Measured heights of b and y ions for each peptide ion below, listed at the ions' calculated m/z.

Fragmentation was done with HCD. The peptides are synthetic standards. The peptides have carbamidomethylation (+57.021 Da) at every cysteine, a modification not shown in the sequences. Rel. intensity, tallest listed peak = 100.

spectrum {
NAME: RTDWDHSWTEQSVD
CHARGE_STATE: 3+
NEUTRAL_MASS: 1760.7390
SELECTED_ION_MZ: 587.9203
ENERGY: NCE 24
Peak m/z	rel. int.	assignment
1314.550	2	b10
1084.459	3	b8
898.380	3	b7
814.858	5	b13(2+)
811.348	4	b6
765.324	100	b12(2+)
721.808	64	b11(2+)
674.289	3	b5
657.779	57	b10(2+)
593.257	21	b9(2+)
559.262	16	b4
542.733	7	b8(2+)
449.694	3	b7(2+)
448.204	3	y4
406.178	2	b6(2+)
373.183	5	b3
320.145	3	y3
233.113	22	y2
134.045	31	y1
}

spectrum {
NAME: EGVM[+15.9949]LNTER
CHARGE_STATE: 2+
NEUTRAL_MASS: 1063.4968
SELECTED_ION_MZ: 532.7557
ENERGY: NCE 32
Peak m/z	rel. int.	assignment
935.461	3	y8
878.440	3	y7
779.372	47	y6
761.350	2	b7
632.336	100	y5
546.259	1	b5
519.252	88	y4
468.234	1	y8(2+)
439.724	5	y7(2+)
433.175	4	b4
405.209	31	y3
390.189	13	y6(2+)
316.672	1	y5(2+)
304.162	9	y2
286.140	8	b3
187.071	20	b2
175.119	22	y1
}

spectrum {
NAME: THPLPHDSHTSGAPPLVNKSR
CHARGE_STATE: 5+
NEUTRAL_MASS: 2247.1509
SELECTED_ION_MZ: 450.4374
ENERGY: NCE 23
Peak m/z	rel. int.	assignment
910.547	3	y8
885.421	2	b8
823.408	4	b16(2+)
813.494	9	y7
783.405	2	y15(2+)
718.339	3	b14(2+)
716.441	4	y6
669.813	49	b13(2+)
638.338	3	y18(3+)
634.294	3	b12(2+)
613.846	7	y12(2+)
603.357	26	y5
600.643	78	y17(3+)
568.292	10	y16(3+)
563.322	28	y11(2+)
549.274	9	b16(3+)
546.303	2	b5
522.606	8	y15(3+)
519.806	28	y10(2+)
511.744	10	b9(2+)
511.580	3	b15(3+)
504.289	58	y4
491.296	2	y9(2+)
484.264	8	y14(3+)
479.229	24	b14(3+)
455.777	90	y8(2+)
455.253	3	y13(3+)
449.251	8	b4
446.878	35	b13(3+)
423.199	6	b12(3+)
409.567	5	y12(3+)
407.251	9	y7(2+)
404.191	4	b11(3+)
399.698	2	b7(2+)
390.246	11	y3
375.181	9	b10(3+)
342.185	3	b6(2+)
341.498	5	b9(3+)
304.187	6	y8(3+)
302.182	9	y5(2+)
262.151	9	y2
252.648	10	y4(2+)
239.114	100	b2
195.627	2	y3(2+)
175.119	4	y1
}

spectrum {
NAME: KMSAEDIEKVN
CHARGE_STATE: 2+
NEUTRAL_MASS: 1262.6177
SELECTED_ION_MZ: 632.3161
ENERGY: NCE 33
Peak m/z	rel. int.	assignment
1135.530	17	y10
1131.571	2	b10
1032.503	36	b9
1004.490	45	y9
917.457	7	y8
904.408	100	b8
846.420	10	y7
775.365	51	b7
717.378	15	y6
662.281	51	b6
602.351	15	y5
568.269	2	y10(2+)
566.289	82	b10(2+)
547.254	25	b5
516.755	9	b9(2+)
489.267	34	y4
452.708	1	b8(2+)
418.212	14	b4
360.224	70	y3
347.175	18	b3
331.644	1	b6(2+)
260.143	45	b2
232.129	78	y2
133.061	81	y1
}

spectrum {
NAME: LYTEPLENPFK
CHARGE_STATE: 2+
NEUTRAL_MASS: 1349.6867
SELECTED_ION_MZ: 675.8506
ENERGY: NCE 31
Peak m/z	rel. int.	assignment
1237.610	4	y10
1074.547	45	y9
1057.520	1	b9
973.499	13	y8
846.424	1	b7
844.456	100	y7
747.404	6	y6
634.320	10	y5
619.309	1	y10(2+)
604.298	1	b5
507.245	2	b4
505.277	17	y4
422.732	28	y7(2+)
391.234	23	y3
378.202	13	b3
374.205	1	y6(2+)
294.181	3	y2
277.155	36	b2
147.113	3	y1
}

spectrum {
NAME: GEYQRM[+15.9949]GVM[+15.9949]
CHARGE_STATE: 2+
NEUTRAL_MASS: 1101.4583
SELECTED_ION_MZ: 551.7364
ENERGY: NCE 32
Peak m/z	rel. int.	assignment
916.402	11	y7
838.351	7	b7
753.338	9	y6
634.294	5	b5
625.280	13	y5
458.704	9	y7(2+)
350.135	1	b3
265.122	4	y2
187.071	11	b2
166.053	100	y1
}

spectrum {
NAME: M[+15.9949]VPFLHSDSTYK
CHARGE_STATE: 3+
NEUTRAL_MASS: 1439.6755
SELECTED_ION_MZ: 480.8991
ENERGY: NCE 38
Peak m/z	rel. int.	assignment
1097.526	13	y9
1030.466	3	b9
950.458	32	y8
837.374	82	y7
700.315	100	y6
613.283	25	y5
604.316	10	b5
597.793	14	y10(2+)
549.267	10	y9(2+)
498.256	44	y4
475.733	13	y8(2+)
419.190	48	y7(2+)
411.224	16	y3
310.176	58	y2
247.111	20	b2
147.113	76	y1
}

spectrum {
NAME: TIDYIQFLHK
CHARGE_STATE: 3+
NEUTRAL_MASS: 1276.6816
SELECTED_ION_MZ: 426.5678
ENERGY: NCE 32
Peak m/z	rel. int.	assignment
1063.557	5	y8
948.530	5	y7
785.467	34	y6
672.383	40	y5
606.313	1	b5
588.824	1	y9(2+)
544.324	44	y4
532.282	7	y8(2+)
493.229	7	b4
474.769	7	y7(2+)
397.256	28	y3
393.237	14	y6(2+)
336.695	2	y5(2+)
330.166	47	b3
284.172	100	y2
272.666	2	y4(2+)
215.139	35	b2
199.132	1	y3(2+)
147.113	19	y1
142.589	1	y2(2+)
}

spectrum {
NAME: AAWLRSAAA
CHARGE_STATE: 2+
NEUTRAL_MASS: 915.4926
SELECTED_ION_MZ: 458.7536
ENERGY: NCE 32
Peak m/z	rel. int.	assignment
845.463	15	y8
827.452	12	b8
774.426	100	y7
756.415	33	b7
685.378	30	b6
598.346	7	b5
588.346	95	y6
475.262	38	y5
442.245	1	b4
423.235	1	y8(2+)
387.716	7	y7(2+)
378.711	3	b7(2+)
343.193	6	b6(2+)
329.161	9	b3
319.161	1	y4
232.129	1	y3
161.092	24	y2
143.081	28	b2
}

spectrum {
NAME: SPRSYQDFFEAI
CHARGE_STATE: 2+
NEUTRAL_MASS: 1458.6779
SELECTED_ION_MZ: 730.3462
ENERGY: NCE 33
Peak m/z	rel. int.	assignment
1328.591	11	b11
1257.553	34	b10
1128.511	35	b9
981.442	90	b8
834.374	100	b7
719.347	15	b6
591.289	5	b5
564.759	5	b9(2+)
491.225	16	b8(2+)
417.691	14	b7(2+)
341.193	4	b3
203.139	29	y2
132.102	32	y1
}